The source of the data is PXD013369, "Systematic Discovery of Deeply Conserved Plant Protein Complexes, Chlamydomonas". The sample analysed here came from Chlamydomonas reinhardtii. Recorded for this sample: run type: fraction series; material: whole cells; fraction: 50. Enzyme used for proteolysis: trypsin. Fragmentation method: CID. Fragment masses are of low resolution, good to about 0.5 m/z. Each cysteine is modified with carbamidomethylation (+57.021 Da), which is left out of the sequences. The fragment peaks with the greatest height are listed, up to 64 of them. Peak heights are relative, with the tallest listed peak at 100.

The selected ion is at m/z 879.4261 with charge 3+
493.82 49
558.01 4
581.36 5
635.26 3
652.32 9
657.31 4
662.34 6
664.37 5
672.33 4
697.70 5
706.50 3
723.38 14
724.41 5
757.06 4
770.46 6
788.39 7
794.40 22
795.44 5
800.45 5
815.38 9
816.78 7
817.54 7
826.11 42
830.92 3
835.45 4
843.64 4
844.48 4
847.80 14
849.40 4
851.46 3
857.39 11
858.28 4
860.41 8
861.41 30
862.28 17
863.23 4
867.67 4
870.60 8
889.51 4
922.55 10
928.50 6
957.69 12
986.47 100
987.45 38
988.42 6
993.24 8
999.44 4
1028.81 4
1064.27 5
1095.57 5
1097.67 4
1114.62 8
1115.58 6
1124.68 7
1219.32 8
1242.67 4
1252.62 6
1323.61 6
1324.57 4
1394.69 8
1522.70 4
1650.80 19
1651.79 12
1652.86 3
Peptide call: QAPAAAAAAASN[+0.9840]GAGAAAQQPPQQQSSSK
Probability: 90%
Modifications: deamidation on N12
Molecular formula: C107H174N36O42
Matched intensity: 66%
Cleavages seen: 13 of 28
Neutral mass: 2635.256 Da
Order taken from the database: Q1-A2, P3-A7, S11-A14, G15-A16, P22-Q23, Q24-K29
Assigned peaks: y9 at 986.47 | y9²⁺ at 493.82 | b20²⁺ at 826.11 | y9+i at 987.45 | b10 at 794.40 | b20 at 1650.80 | b9 at 723.38 | y20²⁺ at 957.69 | b20+i at 1651.79 | b8 at 652.32 | b18 at 1394.69 | y27²⁺ at 1219.32 | y10 at 1114.62 | y21²⁺ at 993.24 | b14 at 1124.68 | b16 at 1252.62 | b17²⁺ at 662.34 | b17 at 1323.61 | y10+i at 1115.58 | b9+i at 724.41 | b10+i at 795.44 | b7 at 581.36 | y6 at 664.37 | b19 at 1522.70 | y15²⁺ at 757.06 | b17+i at 1324.57 | y11 at 1242.67 | y12²⁺ at 657.31 | y8 at 889.51 | b8-NH3 at 635.26